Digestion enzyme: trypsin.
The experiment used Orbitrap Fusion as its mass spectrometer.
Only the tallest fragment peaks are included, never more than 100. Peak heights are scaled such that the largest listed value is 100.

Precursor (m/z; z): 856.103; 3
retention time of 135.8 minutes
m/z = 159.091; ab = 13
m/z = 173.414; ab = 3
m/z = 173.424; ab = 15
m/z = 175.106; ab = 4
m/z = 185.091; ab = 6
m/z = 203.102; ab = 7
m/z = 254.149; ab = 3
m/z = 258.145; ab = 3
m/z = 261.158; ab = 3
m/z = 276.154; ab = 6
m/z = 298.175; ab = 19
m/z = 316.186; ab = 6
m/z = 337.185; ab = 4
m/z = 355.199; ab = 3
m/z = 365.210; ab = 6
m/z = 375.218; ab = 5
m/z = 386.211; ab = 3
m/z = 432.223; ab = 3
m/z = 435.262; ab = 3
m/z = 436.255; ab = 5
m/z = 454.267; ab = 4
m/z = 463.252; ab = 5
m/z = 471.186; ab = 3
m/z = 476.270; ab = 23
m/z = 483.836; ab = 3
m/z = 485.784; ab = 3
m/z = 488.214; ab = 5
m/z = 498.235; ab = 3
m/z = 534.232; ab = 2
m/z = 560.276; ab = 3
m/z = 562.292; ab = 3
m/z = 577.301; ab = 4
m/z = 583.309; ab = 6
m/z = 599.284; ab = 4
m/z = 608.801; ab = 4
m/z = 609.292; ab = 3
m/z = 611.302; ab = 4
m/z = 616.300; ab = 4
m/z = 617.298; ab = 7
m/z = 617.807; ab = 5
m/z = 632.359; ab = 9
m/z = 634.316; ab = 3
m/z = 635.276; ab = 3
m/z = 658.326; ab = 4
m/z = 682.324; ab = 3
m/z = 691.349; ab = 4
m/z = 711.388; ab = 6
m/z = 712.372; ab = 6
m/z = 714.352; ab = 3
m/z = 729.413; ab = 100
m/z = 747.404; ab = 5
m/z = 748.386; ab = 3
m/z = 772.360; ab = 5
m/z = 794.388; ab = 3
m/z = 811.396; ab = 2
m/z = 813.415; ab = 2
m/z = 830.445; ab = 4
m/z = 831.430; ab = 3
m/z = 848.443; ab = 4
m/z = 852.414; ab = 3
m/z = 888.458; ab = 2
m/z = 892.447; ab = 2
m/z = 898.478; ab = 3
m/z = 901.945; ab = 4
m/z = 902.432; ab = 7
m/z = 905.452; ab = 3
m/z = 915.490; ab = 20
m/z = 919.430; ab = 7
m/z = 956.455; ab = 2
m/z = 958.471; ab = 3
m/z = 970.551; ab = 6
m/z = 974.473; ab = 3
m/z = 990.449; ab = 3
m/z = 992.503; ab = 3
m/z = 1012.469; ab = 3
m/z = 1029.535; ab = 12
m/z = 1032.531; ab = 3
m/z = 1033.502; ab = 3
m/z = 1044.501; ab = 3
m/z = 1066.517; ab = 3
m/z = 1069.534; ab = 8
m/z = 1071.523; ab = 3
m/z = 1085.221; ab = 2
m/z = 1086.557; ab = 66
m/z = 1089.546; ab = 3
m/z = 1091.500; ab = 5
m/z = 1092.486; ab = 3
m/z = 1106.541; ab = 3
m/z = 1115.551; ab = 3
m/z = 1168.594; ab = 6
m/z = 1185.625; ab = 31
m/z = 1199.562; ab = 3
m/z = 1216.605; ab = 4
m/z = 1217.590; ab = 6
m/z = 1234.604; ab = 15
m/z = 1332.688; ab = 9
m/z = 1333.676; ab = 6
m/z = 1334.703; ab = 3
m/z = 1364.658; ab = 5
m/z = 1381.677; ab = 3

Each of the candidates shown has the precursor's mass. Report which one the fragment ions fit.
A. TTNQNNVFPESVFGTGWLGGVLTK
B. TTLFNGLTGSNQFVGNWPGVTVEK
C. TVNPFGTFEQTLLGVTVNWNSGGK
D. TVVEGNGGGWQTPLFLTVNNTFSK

Chosen: B (TTLFNGLTGSNQFVGNWPGVTVEK).

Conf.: secure
Ions assigned: 276.154 y2, 375.218 y3, 476.270 y4, 632.359 y6, 729.413 y7, 365.210 y7++, 915.490 y8, 1029.535 y9, 1086.557 y10, 1185.625 y11, 1332.688 y12, 203.102 b2, 316.186 b3, 463.252 b4, 577.301 b5, 634.316 b6, 747.404 b7, 848.443 b8, 992.503 b10, 1106.541 b11, 1234.604 b12, 1381.677 b13, 258.145 y2-H2O, 1069.534 y10-NH3, 1168.594 y11-NH3, 901.945 y17-NH3++, 958.471 y18-NH3++, 185.091 b2-H2O, 298.175 b3-H2O, 560.276 b5-NH3, 616.300 b6-H2O, 617.298 b6-NH3, 830.445 b8-H2O, 1216.605 b12-H2O, 1217.590 b12-NH3, 1364.658 b13-NH3, 175.106 a2, 435.262 a4, 254.149 int. PGV, 261.158 int. LF, 355.199 int. PGVT, 432.223 int. LFNG, 454.267 int. PGVTV, 583.309 int. PGVTVE, 159.091 immonium W